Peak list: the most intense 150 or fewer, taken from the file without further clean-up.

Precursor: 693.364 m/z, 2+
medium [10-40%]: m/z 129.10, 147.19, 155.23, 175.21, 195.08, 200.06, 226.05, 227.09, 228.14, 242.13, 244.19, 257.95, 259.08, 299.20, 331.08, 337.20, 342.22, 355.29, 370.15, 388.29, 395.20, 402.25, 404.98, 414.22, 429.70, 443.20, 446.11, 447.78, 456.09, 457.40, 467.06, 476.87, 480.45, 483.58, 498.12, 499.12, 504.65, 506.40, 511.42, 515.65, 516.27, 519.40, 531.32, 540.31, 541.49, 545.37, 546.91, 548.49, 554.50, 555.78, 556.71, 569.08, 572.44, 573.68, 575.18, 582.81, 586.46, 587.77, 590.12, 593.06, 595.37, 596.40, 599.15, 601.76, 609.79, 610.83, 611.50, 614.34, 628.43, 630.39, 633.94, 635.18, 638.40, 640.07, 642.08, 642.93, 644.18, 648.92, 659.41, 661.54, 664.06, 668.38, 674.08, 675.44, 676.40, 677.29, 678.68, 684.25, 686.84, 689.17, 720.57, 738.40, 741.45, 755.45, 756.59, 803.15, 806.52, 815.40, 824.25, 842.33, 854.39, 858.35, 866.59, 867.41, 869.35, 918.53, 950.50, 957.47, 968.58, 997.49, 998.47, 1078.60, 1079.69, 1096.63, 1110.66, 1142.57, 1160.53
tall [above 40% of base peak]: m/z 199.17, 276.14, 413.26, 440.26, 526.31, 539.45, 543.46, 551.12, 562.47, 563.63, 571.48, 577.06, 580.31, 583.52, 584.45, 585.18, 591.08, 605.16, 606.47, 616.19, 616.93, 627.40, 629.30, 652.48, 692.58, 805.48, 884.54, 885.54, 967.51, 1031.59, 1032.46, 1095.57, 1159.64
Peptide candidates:
* LLQM(+15.99)EQTLHTR (prob. 0.99)
Modified residues: oxidation on M4 | Chemical formula: C58H100N18O19S | Bonds covered: 9 of 10 | Observed mass: 1384.713 Da | Order not shown by the fragments: none
Assignments:
m/z 175.21: y1
m/z 199.17: a2
m/z 276.14: y2
m/z 337.20: b3-18
m/z 355.29: b3
m/z 413.26: y3
m/z 414.22: y3 13C
m/z 526.31: y4
m/z 580.31: y9^2
m/z 614.34: b5-17
m/z 627.40: y5
m/z 741.45: b6-18
m/z 755.45: y6
m/z 756.59: y6 13C
m/z 884.54: y7
m/z 885.54: y7 13C
m/z 1031.59: y8
m/z 1110.66: b9
m/z 1142.57: y9-17
m/z 1159.64: y9
m/z 1160.53: y9 13C

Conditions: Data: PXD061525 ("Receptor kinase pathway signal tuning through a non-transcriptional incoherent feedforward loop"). The specimen is from Arabidopsis thaliana. Protease: trypsin. Data acquired on Orbitrap Fusion. MS2 resolution: low (0.5 m/z tolerance).